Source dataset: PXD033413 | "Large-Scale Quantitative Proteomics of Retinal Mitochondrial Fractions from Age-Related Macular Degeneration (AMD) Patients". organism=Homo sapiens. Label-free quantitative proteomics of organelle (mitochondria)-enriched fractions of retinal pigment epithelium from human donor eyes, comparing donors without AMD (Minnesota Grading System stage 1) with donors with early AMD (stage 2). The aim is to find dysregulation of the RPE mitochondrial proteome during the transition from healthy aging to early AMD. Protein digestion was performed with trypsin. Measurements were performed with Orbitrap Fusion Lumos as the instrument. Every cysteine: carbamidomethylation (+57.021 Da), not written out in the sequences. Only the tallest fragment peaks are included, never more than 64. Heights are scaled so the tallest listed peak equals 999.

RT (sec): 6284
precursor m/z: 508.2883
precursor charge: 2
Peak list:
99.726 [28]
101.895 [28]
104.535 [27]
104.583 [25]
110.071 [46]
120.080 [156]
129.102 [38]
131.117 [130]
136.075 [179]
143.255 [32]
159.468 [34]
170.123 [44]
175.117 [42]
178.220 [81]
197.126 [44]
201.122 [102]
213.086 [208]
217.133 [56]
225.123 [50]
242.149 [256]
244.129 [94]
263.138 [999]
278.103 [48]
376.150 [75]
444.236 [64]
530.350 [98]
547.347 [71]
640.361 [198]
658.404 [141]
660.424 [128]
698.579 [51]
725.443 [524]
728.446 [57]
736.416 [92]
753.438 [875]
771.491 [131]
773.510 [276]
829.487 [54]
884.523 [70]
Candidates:
1) WTRPVLPF [0.99]
Mods: none | Error: -3.0 ppm | Matched intensity: 54% | Bond coverage: 5 of 7 | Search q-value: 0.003 | Protein match: Sterol 26-hydroxylase, mitochondrial (CYP27A1, Q02318) | Position in protein: 260-267 | Protein's organism: Homo sapiens | Precursor neutral mass: 1014.562 Da | Cleavage: one end was not made by the enzyme
Matched peaks: {"immonium F": 120.080, "internal PV": 197.126, "y_2": 263.138, "b_3": 444.236, "b_5": 640.361, "a_6": 725.443, "y_6": 728.446, "b_6-NH3": 736.416, "b_6": 753.438, "y_7": 829.487}